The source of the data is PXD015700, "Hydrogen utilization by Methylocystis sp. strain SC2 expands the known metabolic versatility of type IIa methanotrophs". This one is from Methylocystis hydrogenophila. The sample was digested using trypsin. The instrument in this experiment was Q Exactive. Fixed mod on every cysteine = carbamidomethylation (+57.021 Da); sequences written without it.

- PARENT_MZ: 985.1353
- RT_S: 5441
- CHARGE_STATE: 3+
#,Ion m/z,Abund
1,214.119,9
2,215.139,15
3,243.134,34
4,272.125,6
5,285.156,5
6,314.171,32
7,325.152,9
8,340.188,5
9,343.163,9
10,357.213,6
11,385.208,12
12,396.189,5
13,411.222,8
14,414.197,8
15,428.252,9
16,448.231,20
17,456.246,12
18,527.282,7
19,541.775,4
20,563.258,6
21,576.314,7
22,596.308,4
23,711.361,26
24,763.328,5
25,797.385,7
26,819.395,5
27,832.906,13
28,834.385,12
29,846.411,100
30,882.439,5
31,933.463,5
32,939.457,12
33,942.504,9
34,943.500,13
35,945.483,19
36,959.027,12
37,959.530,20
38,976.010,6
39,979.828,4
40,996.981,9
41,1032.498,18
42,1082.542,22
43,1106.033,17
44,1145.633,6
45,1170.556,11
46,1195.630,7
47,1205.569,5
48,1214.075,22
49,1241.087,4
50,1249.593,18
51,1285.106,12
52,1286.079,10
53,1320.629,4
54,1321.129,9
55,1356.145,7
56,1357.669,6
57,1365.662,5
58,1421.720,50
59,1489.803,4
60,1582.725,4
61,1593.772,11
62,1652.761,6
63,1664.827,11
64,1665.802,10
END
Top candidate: LEAAAASEFADNVAGDPEIHVPSVDWSR
Certainty: confident, 99%
Modifications: none | Error: -1.7 ppm | Intensity explained: 78% | Bond coverage: 20 of 27 | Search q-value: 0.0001 | Source protein: 2-polyprenylphenol 6-hydroxylase (ubiB, A0A3G8M8Z3) | Protein positions: 209-236 | Measured neutral mass: 2952.384 Da | Residues whose order the peaks leave open: L1-E2, G15-D16, P17-E18, P22-V24, W26-R28
Ions assigned:
y3 +WSR 448.231
y4 +D 563.258
y7 +PSV 846.411
y8 +V 945.483
y9 +H 1082.542
y9^2 541.775
y10 +I 1195.630
y12 +PE 1421.720
y12^2 711.361
y14 +GD 1593.772
y14^2 797.385
y15 +A 1664.827
y15^2 832.906
y16^2 +V 882.439
y17^2 +N 939.457
y18^2 +D 996.981
y19^2 +A 1032.498
y20^2 +F 1106.033
y21^2 +E 1170.556
y22^2 +S 1214.075
y23^2 +A 1249.593
y24^2 +A 1285.106
y25^2 +A 1320.629
y26^2 +A 1356.145
b2 +LE 243.134
b3 +A 314.171
b4 +A 385.208
b5 +A 456.246
b6 +A 527.282
y22-NH3^2 1205.569
y23-NH3^2 1241.087
b7-H2O 596.308
a2 215.139
a4 357.213
a5 428.252
NV internal 214.119
EAA internal 272.125
NVA internal 285.156
PEI internal 340.188
EAAA internal 343.163
PEIHV internal 576.314
y25^2 M+1 1321.129